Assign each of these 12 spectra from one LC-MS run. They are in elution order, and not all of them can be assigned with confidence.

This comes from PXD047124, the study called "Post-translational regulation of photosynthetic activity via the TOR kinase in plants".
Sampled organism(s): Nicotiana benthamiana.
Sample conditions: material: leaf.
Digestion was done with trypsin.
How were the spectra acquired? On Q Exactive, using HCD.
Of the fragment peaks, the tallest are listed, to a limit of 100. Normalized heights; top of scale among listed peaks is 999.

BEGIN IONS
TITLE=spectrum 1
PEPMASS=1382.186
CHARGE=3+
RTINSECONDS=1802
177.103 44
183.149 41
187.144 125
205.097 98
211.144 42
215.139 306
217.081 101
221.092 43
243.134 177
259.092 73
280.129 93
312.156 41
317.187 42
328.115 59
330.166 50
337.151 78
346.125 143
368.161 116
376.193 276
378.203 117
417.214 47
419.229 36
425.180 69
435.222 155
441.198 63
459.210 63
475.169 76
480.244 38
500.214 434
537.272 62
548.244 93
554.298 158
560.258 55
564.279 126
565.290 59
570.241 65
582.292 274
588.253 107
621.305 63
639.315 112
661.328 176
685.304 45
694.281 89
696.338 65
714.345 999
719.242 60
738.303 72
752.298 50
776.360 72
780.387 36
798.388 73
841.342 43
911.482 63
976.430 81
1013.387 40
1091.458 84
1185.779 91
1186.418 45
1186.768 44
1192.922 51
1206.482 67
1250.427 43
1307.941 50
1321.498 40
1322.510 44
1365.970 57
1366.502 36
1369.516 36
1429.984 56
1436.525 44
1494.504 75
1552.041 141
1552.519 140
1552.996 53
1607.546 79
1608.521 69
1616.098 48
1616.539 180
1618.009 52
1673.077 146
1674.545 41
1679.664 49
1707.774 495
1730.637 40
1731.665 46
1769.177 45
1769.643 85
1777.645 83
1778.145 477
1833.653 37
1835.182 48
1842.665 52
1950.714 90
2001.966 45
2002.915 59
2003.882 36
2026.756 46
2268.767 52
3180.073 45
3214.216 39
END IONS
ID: IESEEPIIEDEEDDDDEDDDDDKDDDDAEDLGDGSGR with an M+3 precursor
Confidence: 90%
Intensity explained: 32%
Bonds covered: 17 of 36
Peak annotations: 376.193 y4 | 548.244 y6 | 661.328 y7 | 776.360 y8 | 976.430 y10 | 1091.458 y11 | 1206.482 y12 | 1321.498 y13 | 1436.525 y14 | 1679.664 y16 | 1777.645 y32^2+ | 243.134 b2 | 330.166 b3 | 459.210 b4 | 588.253 b5 | 685.304 b6 | 798.388 b7 | 911.482 b8 | 1607.546 y29-NH3^2+ | 1833.653 y33-NH3^2+ | 312.156 b3-H2O | 441.198 b4-H2O | 570.241 b5-H2O | 780.387 b7-H2O | 215.139 a2 | 560.258 a5 | 328.115 internal ESE-H2O | 346.125 internal ESE | 475.169 internal ESEE | 1322.510 y13 isotope | 1778.145 y32^2+ isotope

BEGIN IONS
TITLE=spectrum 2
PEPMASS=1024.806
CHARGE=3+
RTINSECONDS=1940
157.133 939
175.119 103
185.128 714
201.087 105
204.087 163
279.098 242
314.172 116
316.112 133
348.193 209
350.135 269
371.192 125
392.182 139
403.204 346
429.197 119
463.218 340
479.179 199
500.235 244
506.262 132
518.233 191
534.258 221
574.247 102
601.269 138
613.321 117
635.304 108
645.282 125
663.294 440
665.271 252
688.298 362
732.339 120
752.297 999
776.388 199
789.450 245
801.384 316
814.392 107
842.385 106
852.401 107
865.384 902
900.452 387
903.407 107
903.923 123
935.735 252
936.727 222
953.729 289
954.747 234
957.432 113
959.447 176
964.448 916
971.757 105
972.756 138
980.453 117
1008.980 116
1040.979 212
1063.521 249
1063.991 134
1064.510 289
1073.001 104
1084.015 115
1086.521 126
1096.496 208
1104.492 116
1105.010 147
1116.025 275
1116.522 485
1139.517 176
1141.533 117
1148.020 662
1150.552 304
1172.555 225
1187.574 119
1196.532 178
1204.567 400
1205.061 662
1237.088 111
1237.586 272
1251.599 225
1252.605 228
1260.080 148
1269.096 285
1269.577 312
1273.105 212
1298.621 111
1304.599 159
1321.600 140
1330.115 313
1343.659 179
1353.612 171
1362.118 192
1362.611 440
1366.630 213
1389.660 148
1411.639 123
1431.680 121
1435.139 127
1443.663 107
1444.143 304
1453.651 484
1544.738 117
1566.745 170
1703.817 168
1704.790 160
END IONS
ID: [+27.9949]-HLNEEELGQLQTQASDTSVVLSM[+15.9949]DNNR
Confidence: 60%
Close rivals: HLNEEELGQLQT[+27.9949]QASDTSVVLSM[+15.9949]DNNR 25%
Peak annotations under the best match: 175.119 y1 | 403.204 y3 | 518.233 y4 | 665.271 y5 | 752.297 y6 | 865.384 y7 | 964.448 y8 | 1063.521 y9 | 1150.552 y10 | 1251.599 y11 | 1366.630 y12 | 1453.651 y13 | 1204.567 b22^2+ | 601.269 y5-CH4SO | 688.298 y6-CH4SO | 900.452 y8-CH4SO | 1389.660 y13-CH4SO | 801.384 b14-H2O^2+ | 1269.096 b23-H2O^2+ | 1269.577 b23-NH3^2+ | 429.197 internal EELG | 1205.061 b22^2+ isotope | 1252.605 y11 isotope

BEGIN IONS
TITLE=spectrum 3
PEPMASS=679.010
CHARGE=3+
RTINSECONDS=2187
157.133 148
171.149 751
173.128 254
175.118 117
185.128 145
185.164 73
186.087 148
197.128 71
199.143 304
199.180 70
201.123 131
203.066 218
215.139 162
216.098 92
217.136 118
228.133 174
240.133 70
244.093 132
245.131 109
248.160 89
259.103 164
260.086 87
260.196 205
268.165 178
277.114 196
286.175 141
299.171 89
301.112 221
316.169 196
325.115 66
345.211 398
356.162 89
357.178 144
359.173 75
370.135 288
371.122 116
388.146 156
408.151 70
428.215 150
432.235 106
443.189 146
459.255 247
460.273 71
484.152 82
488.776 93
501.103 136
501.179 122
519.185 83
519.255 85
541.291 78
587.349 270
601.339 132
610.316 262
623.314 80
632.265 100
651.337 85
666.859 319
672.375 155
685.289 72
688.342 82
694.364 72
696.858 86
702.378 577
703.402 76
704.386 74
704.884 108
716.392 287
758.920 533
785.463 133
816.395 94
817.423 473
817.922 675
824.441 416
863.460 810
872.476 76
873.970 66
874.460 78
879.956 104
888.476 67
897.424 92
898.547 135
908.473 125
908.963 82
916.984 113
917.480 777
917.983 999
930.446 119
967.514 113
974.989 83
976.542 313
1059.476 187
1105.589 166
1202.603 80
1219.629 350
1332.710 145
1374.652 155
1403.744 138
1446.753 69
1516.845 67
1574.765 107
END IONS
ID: SN[+0.9840]GQMLAINEIFEKNPTK
Confidence: 98%
Intensity explained: 52%
Bonds covered: 15 of 17
Peak annotations: 248.160 y2 | 345.211 y3 | 459.255 y4 | 587.349 y5 | 716.392 y6 | 863.460 y7 | 432.235 y7^2+ | 976.542 y8 | 488.776 y8^2+ | 1105.589 y9 | 1219.629 y10 | 610.316 y10^2+ | 1332.710 y11 | 666.859 y11^2+ | 1403.744 y12 | 702.378 y12^2+ | 1516.845 y13 | 758.920 y13^2+ | 824.441 y14^2+ | 888.476 y15^2+ | 916.984 y16^2+ | 203.066 b2 | 260.086 b3 | 388.146 b4 | 519.185 b5 | 632.265 b6 | 816.395 b8 | 1059.476 b10 | 1202.603 y10-NH3 | 879.956 y15-NH3^2+ | 908.473 y16-NH3^2+ | 370.135 b4-H2O | 371.122 b4-NH3 | 501.179 b5-H2O | 685.289 b7-H2O | 157.133 internal LA-CO | 185.128 internal LA | 186.087 internal GQ | 216.098 internal NE-CO | 217.136 internal ML-CO | 228.133 internal IN | 244.093 internal NE | 245.131 internal ML | 299.171 internal AIN | 301.112 internal N[+0.9840]GQ | 316.169 internal MLA | 357.178 internal INE | 428.215 internal AINE | 519.255 internal FEKN

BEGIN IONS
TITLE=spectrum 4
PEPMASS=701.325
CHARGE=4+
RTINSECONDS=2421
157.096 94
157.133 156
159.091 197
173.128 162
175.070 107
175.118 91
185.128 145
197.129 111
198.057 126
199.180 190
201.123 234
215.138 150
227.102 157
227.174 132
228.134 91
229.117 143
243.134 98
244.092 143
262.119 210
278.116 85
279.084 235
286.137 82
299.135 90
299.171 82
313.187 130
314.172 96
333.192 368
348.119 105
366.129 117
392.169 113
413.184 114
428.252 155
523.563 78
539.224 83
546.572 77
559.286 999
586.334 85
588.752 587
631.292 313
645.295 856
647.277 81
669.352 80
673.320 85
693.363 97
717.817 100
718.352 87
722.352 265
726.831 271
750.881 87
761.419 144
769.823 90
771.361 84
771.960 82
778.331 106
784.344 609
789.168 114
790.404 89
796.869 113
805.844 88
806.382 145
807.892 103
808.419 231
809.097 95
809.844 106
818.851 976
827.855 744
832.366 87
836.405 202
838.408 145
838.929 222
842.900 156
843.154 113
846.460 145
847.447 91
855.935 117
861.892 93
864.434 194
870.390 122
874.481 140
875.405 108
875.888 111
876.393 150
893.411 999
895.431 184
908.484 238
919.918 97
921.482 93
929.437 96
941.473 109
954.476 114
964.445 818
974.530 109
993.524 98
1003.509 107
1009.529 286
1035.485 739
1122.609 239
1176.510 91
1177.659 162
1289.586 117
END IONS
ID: VGGAN[+0.9840]HSHATQDLYDSIAAGNYPEWK
Confidence: 80%
Peak annotations: 333.192 y2 | 559.286 y4 | 722.352 y5 | 893.411 y7 | 964.445 y8 | 1035.485 y9 | 157.096 b2 | 832.366 b9 | 1176.510 b12 | 588.752 b12^2+ | 1289.586 b13 | 645.295 b13^2+ | 726.831 b14^2+ | 784.344 b15^2+ | 827.855 b16^2+ | 919.918 b18^2+ | 875.405 y7-H2O | 876.393 y7-NH3 | 717.817 b14-H2O^2+ | 818.851 b16-H2O^2+ | 875.888 b17-NH3^2+ | 157.133 internal IA-CO | 173.128 internal SI-CO | 185.128 internal IA | 201.123 internal SI | 227.102 internal PE | 229.117 internal DL | 244.092 internal QD | 278.116 internal NY | 313.187 internal IAAG | 348.119 internal YDS-H2O | 366.129 internal YDS | 413.184 internal PEW | 159.091 immonium W

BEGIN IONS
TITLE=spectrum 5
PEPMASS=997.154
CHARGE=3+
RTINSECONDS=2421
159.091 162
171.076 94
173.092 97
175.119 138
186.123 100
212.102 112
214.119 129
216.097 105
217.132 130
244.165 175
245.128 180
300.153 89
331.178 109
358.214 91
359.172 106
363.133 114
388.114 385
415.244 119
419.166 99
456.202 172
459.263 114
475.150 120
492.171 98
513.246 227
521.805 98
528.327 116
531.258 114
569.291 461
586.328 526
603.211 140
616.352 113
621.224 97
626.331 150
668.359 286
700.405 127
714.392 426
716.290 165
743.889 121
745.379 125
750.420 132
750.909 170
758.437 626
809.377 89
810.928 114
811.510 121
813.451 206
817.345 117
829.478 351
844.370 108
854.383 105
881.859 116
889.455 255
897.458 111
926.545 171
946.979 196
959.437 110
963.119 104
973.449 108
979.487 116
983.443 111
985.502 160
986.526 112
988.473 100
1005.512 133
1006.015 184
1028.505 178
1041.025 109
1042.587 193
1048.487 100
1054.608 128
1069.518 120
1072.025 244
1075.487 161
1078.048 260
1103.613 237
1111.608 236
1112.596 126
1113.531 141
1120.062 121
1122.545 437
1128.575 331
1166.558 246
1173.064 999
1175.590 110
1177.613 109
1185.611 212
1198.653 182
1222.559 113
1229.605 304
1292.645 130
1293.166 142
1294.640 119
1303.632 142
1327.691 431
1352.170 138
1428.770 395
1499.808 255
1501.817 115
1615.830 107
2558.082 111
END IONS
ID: TAGGPFITTSYDYDAPIDEYGLIRQPK with an M+1 precursor
Confidence: 99%
Intensity explained: 30%
Bonds covered: 14 of 26
Peak annotations: 244.165 y2 | 528.327 y4 | 811.510 y7 | 1103.613 y9 | 1428.770 y12 | 1499.808 y13 | 750.420 y13^2+ | 889.455 y15^2+ | 946.979 y16^2+ | 1028.505 y17^2+ | 1072.025 y18^2+ | 1122.545 y19^2+ | 1173.064 y20^2+ | 1229.605 y21^2+ | 173.092 b2 | 531.258 b6 | 745.379 b8 | 1113.531 y19-H2O^2+ | 1294.640 y22-NH3^2+ | 212.102 b3-H2O | 513.246 b6-H2O | 626.331 b7-H2O | 358.214 internal PFI | 359.172 internal GGPF | 459.263 internal PFIT

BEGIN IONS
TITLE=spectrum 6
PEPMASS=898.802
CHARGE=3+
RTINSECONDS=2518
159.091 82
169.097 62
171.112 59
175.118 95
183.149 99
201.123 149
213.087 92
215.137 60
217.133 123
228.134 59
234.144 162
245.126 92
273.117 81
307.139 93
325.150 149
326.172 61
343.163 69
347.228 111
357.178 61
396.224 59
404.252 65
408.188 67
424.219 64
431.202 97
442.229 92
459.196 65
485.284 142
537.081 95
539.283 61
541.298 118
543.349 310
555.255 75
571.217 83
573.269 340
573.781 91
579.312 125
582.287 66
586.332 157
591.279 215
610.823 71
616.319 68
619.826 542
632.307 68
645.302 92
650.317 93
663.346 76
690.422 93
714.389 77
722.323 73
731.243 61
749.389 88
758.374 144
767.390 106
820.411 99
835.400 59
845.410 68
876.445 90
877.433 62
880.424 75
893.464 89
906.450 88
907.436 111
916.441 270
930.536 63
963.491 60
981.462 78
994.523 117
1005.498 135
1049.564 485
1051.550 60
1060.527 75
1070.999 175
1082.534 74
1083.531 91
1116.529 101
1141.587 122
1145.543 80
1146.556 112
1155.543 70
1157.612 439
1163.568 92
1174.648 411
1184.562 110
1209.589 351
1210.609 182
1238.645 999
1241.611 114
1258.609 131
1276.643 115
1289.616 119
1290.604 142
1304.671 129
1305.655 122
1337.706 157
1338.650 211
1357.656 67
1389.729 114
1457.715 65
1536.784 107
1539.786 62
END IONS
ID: ASPTSFPDIPGSTVVPFTTM[+15.9949]QIAVSK
Confidence: 90%
Intensity explained: 33%
Bonds covered: 11 of 25
Peak annotations: 234.144 y2 | 404.252 y4 | 893.464 y8 | 994.523 y9 | 1141.587 y10 | 1238.645 y11 | 619.826 y11^2+ | 1337.706 y12 | 357.178 b4 | 591.279 b6 | 916.441 b9 | 1258.609 b13 | 1357.656 b14 | 876.445 y8-NH3 | 1174.648 y11-CH4SO | 610.823 y11-H2O^2+ | 573.269 b6-H2O | 228.134 a3 | 326.172 internal PDI | 343.163 internal PGST | 442.229 internal PGSTV | 541.298 internal PGSTVV

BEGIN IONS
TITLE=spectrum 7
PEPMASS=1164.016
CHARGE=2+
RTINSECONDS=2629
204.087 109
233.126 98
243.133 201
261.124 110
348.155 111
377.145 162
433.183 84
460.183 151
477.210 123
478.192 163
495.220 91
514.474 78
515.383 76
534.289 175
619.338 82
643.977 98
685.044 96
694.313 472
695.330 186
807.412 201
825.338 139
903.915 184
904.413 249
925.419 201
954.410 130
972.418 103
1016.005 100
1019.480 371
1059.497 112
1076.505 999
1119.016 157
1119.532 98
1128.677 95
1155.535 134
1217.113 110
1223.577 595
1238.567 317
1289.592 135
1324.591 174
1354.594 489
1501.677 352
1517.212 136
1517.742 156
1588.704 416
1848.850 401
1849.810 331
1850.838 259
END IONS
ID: FGGDTPYSFMFGPDIC[+57.0215]GTQTK with an M+1 precursor
Confidence: 99%
Intensity explained: 62%
Bonds covered: 11 of 20
Peak annotations: 534.289 y5 | 694.313 y6 | 807.412 y7 | 1019.480 y9 | 1076.505 y10 | 1223.577 y11 | 1354.594 y12 | 1501.677 y13 | 1588.704 y14 | 1848.850 y16 | 377.145 b4 | 478.192 b5 | 825.338 b8 | 972.418 b9 | 904.413 y8-H2O | 1059.497 y10-NH3 | 460.183 b5-H2O | 954.410 b9-H2O | 233.126 internal PY-CO | 261.124 internal PY | 348.155 internal PYS | 495.220 internal PYSF

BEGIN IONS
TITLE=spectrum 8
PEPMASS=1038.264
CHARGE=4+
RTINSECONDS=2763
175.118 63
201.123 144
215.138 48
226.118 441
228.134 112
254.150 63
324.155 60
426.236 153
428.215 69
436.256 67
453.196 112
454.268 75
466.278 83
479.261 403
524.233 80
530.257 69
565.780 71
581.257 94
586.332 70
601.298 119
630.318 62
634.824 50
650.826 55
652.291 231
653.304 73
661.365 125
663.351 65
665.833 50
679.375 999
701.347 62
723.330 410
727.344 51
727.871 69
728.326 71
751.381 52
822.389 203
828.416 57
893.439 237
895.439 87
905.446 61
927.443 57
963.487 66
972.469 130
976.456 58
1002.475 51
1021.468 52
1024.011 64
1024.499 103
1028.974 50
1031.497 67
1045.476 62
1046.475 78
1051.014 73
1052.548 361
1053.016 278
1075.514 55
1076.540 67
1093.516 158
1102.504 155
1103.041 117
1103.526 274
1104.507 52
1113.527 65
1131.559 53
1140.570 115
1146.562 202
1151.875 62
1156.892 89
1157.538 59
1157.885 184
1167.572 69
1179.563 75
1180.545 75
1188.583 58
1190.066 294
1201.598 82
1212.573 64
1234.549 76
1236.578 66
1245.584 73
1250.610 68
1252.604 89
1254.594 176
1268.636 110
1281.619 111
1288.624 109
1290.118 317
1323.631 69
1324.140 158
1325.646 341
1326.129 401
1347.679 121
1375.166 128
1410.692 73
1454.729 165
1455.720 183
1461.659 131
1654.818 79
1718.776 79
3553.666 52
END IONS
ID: VTPQPGVPPEEAGAAVAAESSTGTW[+3.9949]TTVWTDGLTSLDRYK
Confidence: 35%
Peak annotations: 466.278 y3 | 1268.636 y11 | 634.824 y11^2+ | 1454.729 y12 | 727.871 y12^2+ | 1654.818 y14 | 1024.011 y17^2+ | 1103.041 y19^2+ | 1146.562 y20^2+ | 1190.066 y21^2+ | 1254.594 y22^2+ | 1290.118 y23^2+ | 1325.646 y24^2+ | 1375.166 y25^2+ | 1410.692 y26^2+ | 1157.885 y33^3+ | 201.123 b2 | 426.236 b4 | 679.375 b7 | 1131.559 b11 | 1245.584 y22-H2O^2+ | 1281.619 y23-NH3^2+ | 3553.666 y34-NH3 | 661.365 b7-H2O | 254.150 internal PGV | 324.155 internal PPE | 453.196 internal PPEE | 479.261 internal PQPGV | 524.233 internal PPEEA | 581.257 internal PPEEAG | 1455.720 y12 isotope

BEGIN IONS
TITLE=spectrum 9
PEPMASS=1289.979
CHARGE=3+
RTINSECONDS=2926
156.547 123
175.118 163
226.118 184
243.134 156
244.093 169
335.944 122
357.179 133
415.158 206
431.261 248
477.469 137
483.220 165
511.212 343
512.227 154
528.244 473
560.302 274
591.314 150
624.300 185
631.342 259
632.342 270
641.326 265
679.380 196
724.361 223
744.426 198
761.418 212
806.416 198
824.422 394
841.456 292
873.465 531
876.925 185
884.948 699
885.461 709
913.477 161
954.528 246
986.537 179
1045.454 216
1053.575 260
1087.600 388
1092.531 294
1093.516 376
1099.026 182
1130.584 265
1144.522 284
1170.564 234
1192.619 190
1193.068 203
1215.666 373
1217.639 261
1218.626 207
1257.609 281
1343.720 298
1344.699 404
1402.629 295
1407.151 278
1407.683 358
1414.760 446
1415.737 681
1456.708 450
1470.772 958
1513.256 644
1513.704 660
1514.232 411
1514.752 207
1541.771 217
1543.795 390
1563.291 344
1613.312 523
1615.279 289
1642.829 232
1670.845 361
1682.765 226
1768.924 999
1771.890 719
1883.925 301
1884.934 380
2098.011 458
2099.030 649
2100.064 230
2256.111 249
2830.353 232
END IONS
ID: IGNNEITVLVNDAEKGSDIDPQEAQQTLELAEANVK with an M+2 precursor
Confidence: 95%
Intensity explained: 52%
Bonds covered: 20 of 35
Source protein: ATP synthase epsilon chain, chloroplastic (atpE, Q3C1J6)
Peak annotations: 431.261 y4 | 560.302 y5 | 631.342 y6 | 744.426 y7 | 873.465 y8 | 986.537 y9 | 1087.600 y10 | 1215.666 y11 | 1343.720 y12 | 1414.760 y13 | 1543.795 y14 | 1768.924 y16 | 884.948 y16^2+ | 1883.925 y17 | 2256.111 y21 | 1192.619 y22^2+ | 1407.151 y26^2+ | 1456.708 y27^2+ | 1513.256 y28^2+ | 1613.312 y30^2+ | 528.244 b5 | 641.326 b6 | 841.456 b8 | 954.528 b9 | 1053.575 b10 | 2098.011 b20 | 511.212 b5-NH3 | 624.300 b6-NH3 | 724.361 b7-H2O | 824.422 b8-NH3 | 226.118 internal PQ | 243.134 internal EI | 244.093 internal NE | 357.179 internal NEI | 415.158 internal GNNE | 632.342 y6 isotope | 1884.934 y17 isotope | 2099.030 b20 isotope

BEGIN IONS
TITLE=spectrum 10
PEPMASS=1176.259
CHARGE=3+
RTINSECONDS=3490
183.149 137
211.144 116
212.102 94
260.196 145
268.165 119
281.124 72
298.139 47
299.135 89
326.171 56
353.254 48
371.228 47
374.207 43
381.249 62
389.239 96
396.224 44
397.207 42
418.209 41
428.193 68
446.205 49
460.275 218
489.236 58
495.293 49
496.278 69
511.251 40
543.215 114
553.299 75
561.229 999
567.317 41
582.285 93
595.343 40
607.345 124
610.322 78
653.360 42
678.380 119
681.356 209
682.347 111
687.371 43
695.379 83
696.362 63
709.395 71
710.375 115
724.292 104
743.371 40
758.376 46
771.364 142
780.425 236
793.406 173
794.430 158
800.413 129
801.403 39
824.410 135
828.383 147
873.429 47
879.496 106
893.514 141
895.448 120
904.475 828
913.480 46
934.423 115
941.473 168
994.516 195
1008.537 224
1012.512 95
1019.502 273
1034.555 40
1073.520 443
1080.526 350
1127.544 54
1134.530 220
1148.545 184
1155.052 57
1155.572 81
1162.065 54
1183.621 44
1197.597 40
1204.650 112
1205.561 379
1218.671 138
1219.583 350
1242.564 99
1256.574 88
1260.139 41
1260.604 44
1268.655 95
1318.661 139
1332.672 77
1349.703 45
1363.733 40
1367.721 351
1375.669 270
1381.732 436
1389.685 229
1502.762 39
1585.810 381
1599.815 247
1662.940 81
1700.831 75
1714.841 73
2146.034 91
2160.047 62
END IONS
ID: VAGGPLGEVIDPLYPGGSFDPLGLADDPEAFAELK
Confidence: 40%
Close rivals: IAGGPLGEVVDPLYPGGSFDPLGLADDPEAFAELK 30%
Peak annotations under the best match: 260.196 y2 | 389.239 y3 | 460.275 y4 | 607.345 y5 | 678.380 y6 | 904.475 y8 | 1019.502 y9 | 1134.530 y10 | 1205.561 y11 | 1318.661 y12 | 1375.669 y13 | 1585.810 y15 | 793.406 y15^2+ | 1700.831 y16 | 2146.034 y21 | 1073.520 y21^2+ | 1155.052 y22^2+ | 495.293 b6 | 681.356 b8 | 780.425 b9 | 893.514 b10 | 1008.537 b11 | 1218.671 b13 | 1381.732 b14 | 371.228 y3-H2O | 1363.733 b14-H2O | 653.360 a8 | 183.149 internal PL-CO | 211.144 internal PL | 212.102 internal GGP | 268.165 internal GPL | 298.139 internal PEA | 299.135 internal PGGS | 326.171 internal IDP | 374.207 internal PLY | 381.249 internal PLGL | 397.207 internal PLGE | 446.205 internal PGGSF | 489.236 internal DPLY | 496.278 internal PLGEV | 561.229 internal PGGSFD | 567.317 internal PLGLAD

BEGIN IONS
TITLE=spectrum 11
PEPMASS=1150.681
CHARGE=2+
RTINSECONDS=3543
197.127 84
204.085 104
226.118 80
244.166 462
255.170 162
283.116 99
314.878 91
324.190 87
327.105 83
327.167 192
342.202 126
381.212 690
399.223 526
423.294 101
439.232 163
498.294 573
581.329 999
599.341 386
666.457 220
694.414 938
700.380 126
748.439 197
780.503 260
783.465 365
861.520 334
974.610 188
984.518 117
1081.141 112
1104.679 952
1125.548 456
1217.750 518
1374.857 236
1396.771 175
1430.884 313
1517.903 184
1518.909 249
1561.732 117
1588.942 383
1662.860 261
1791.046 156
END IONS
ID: [+27.9949]-LLSGVTIASGGVLPNINPVLLPK
Confidence: 90%
Intensity explained: 74%
Bonds covered: 13 of 22
Peak annotations: 244.166 y2 | 666.457 y6 | 780.503 y7 | 1104.679 y10 | 1217.750 y11 | 1430.884 y14 | 1517.903 y15 | 1588.942 y16 | 255.170 b2 | 342.202 b3 | 399.223 b4 | 498.294 b5 | 599.341 b6 | 783.465 b8 | 324.190 b3-H2O | 381.212 b4-H2O | 581.329 b6-H2O | 694.414 b7-H2O | 197.127 internal PV | 423.294 internal PVLL | 439.232 internal PNIN | 1518.909 y15 isotope

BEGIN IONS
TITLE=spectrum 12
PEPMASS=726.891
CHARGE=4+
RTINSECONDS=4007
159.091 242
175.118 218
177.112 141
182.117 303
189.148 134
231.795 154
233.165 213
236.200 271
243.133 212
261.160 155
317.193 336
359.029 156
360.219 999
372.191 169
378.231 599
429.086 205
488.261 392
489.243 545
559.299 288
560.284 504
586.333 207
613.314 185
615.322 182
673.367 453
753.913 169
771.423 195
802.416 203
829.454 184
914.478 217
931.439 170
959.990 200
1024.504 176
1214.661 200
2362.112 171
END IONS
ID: VGSGAPVYLSAVLEYLAAEVLELAGN[+0.9840]AAR
Confidence: 85%
Intensity explained: 29%
Bonds covered: 8 of 28
Peak annotations: 175.118 y1 | 317.193 y3 | 489.243 y5 | 560.284 y6 | 673.367 y7 | 802.416 y8 | 372.191 b5 | 1214.661 b13